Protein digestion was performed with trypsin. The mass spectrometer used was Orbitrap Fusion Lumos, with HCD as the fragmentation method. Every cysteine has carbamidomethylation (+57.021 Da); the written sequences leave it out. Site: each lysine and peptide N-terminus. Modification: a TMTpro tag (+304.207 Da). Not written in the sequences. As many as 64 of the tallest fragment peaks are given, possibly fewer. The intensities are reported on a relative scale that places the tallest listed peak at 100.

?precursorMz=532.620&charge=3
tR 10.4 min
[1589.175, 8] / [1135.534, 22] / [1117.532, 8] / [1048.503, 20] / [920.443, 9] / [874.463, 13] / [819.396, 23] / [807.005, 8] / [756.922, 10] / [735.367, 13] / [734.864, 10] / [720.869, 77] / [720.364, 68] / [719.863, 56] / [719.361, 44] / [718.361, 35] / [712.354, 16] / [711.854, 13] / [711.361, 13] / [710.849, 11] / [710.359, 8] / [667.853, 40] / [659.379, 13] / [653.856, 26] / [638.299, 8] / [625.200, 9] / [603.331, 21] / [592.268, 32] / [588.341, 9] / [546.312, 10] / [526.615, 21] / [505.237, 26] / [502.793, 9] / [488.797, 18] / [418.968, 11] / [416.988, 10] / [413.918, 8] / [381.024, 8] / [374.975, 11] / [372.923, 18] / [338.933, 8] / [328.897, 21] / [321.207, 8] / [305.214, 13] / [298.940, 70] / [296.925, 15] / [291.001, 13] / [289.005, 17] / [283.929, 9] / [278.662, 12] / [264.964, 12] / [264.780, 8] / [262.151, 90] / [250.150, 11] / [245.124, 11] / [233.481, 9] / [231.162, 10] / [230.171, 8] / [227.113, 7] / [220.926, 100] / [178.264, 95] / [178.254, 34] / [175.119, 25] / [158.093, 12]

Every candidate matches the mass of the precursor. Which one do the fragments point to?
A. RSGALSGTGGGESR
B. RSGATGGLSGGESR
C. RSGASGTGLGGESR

Candidate B: RSGATGGLSGGESR.

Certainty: confident, 99%
Assigned peaks:
ion	m/z
y1-17	158.093
y1	175.119
b1^2+	231.162
y2-17	245.124
y2	262.151
tag ion	305.214
b8^2+	502.793
y5	505.237
precursor-18^3+	526.615
b9^2+	546.312
b3-17	588.341
y6	592.268
b11^2+	603.331
b4-17	659.379
b12^2+	667.853
y9	819.396
b7-17	874.463
y10	920.443
y12	1048.503
y13-18	1117.532
y13	1135.534